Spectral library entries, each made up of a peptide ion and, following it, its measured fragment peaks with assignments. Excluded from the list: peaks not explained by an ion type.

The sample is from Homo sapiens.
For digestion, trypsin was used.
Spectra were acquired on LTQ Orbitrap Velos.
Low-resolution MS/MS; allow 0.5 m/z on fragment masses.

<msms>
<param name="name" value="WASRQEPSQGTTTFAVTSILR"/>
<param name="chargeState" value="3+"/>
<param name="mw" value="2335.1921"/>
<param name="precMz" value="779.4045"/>
<mz>488.29 535.71 589.34 614.78 656.44 665.28 688.42 689.30 697.84 706.78 715.80 758.45 759.40 760.44 789.37 824.84 874.57 906.51 907.43 915.92 924.90 959.57 968.61 1007.54 1015.99 1025.12 1072.48 1081.52 1108.63</mz>
<intensity>46 15 59 22 28 24 56 17 19 37 48 40 100 19 19 56 68 61 18 23 56 19 31 51 20 16 15 17 25</intensity>
<ann>"y_4" "b_9++" "y_5" "b_11++" "b_12-H2O++" "b_12++" "y_6" "y_6 isotope" "y_13++" "b_13-H2O++" "b_13++" "b_6" "y_7" "y_7 isotope" "b_14++" "b_15++" "b_16++" "y_8" "y_8 isotope" "b_17-H2O++" "b_17++" "b_18-H2O++" "b_18++" "y_9" "b_19-H2O++" "b_19++" "b_20-H2O++" "b_20++" "y_10"</ann>
</msms>
Match probability: 99%

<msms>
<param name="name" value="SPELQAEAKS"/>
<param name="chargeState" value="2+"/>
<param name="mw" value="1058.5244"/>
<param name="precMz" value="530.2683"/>
<mz>399.10 417.14 477.68 505.09 521.45 633.19 755.29 826.33 827.29</mz>
<intensity>6 6 28 11 100 8 6 11 7</intensity>
<ann>"a_4" "y_4-NH3" "b_9++ or y_9-H2O++" "y_5" "precursor-H2O++" "y_6" "b_7" "b_8" "b_8 isotope"</ann>
</msms>
Match probability: 95%